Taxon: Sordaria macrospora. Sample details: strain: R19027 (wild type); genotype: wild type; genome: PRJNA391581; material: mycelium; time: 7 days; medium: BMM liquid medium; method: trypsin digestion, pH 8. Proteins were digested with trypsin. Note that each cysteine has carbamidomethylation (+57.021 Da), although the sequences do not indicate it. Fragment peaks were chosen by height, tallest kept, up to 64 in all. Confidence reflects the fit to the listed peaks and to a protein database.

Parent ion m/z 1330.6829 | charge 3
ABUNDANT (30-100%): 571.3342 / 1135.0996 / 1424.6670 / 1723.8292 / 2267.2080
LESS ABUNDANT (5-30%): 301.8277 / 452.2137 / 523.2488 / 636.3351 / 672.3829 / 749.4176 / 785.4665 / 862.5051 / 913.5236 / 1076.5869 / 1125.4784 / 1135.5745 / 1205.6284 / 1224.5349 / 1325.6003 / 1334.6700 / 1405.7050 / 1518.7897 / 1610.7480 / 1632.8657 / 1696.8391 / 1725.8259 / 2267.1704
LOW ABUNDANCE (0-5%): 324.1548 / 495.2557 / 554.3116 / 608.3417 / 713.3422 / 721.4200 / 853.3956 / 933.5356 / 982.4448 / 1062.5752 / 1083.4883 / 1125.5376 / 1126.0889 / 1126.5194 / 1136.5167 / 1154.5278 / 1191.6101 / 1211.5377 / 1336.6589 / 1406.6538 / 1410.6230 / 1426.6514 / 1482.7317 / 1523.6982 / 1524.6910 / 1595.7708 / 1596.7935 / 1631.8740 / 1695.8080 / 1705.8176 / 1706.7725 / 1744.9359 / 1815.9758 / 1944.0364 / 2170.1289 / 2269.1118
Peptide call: SLPTTSHEETAGNVWIPPEQALILAEEYQITPWIR
Confidence: 99%
Formula: C182H277N45O56 | Monoisotopic mass: 3989.0211 Da | Precursor mass error: +1.4 ppm | Explained intensity: 69% | Bond coverage: 23 of 34 | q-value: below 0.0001 | Protein: HTH APSES-type domain-containing protein (SMACR_04680, A0A8S8ZTE3) | Precursor neutral mass: 3989.027 Da
Marked peaks: y19 at 2267.21, b16 at 1723.83, y4 at 571.33, b14 at 1424.67, y12 at 1518.79, y11 at 1405.71, y5 at 672.38, b13 at 1325.60, b15 at 1610.75, internal PPEQAL at 636.34, y8 at 1076.59, y10 at 1334.67, internal PPEQA at 523.25, y9 at 1205.63, y13 iso1 at 1632.87, y7 at 913.52, internal PPEQ at 452.21, y6 at 785.47, y13 at 1631.87, internal PPE at 324.15, b9 at 982.44, y14 at 1744.94, b16-NH3 at 1706.77, b11 at 1154.53, y15 at 1815.98, b11-H2O at 1136.52, b12 at 1211.54, b8 at 853.40, y16 at 1944.04, b10 at 1083.49, b16-H2O at 1705.82, y18 at 2170.13, y4-NH3 at 554.31, b14-H2O at 1406.65